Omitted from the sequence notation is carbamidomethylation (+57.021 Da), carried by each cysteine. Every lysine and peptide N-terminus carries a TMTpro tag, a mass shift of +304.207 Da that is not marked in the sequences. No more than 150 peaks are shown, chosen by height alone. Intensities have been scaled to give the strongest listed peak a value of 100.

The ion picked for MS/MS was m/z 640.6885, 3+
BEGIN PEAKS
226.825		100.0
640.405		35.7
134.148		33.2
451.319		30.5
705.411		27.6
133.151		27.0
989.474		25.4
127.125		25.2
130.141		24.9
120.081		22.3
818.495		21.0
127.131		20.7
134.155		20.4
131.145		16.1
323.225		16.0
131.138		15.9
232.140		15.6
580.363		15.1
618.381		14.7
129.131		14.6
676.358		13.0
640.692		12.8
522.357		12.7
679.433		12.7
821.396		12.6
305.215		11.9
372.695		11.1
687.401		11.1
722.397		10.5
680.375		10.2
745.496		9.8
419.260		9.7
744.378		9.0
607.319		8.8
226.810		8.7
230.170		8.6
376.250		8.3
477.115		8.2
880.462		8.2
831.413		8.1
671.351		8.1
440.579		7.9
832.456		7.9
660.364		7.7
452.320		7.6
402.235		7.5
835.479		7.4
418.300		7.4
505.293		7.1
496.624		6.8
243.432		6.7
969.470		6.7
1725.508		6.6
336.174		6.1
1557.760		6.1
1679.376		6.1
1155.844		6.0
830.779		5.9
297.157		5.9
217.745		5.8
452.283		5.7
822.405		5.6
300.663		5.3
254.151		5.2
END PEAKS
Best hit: AELSLIGTSHFIDGR (prob. 0.99)
Elemental formula: C79[13C]7H139N21[15N]2O26; Theoretical neutral mass: 1919.0437 Da; Precursor error: -0.0 ppm; Bonds covered: 10 of 14; Protein: 2Fe-2S ferredoxin-type domain-containing protein (Bd1190, Q6MNQ1); Location: 61-75; Measured neutral mass: 1919.044 Da
Peaks accounted for: imm(F) (120.08) | tag reporter (127.13) | tag reporter (127.13) | tag reporter (129.13) | tag reporter (130.14) | tag reporter (131.14) | tag reporter (131.15) | tag reporter (133.15) | tag reporter (134.15) | tag reporter (134.16) | y2 (232.14) | tag ion (305.22) | y6^2+ (372.70) | b1 (376.25) | b2 (505.29) | y5 (607.32) | b3 (618.38) | precursor^3+ (640.69) | b4-H2O (687.40) | b4 (705.41) | y6 (744.38) | b5 (818.50) | y7 (831.41) | y9 (989.47)

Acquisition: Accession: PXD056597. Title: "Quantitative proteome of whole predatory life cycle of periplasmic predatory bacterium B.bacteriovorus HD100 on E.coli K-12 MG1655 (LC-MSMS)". The sample comes from Bdellovibrio bacteriovorus HD100. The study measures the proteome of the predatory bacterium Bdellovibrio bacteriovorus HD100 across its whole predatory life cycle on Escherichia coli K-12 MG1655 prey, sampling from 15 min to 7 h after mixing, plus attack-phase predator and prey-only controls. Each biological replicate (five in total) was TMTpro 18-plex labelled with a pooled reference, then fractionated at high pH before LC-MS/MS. The sample: strain: HD100 and K-12 MG1655; material: cell pellet; genotype: wild type; medium: Ca/HEPES buffer. The digest was prepared with trypsin. The instrument in this experiment was Orbitrap Fusion Lumos.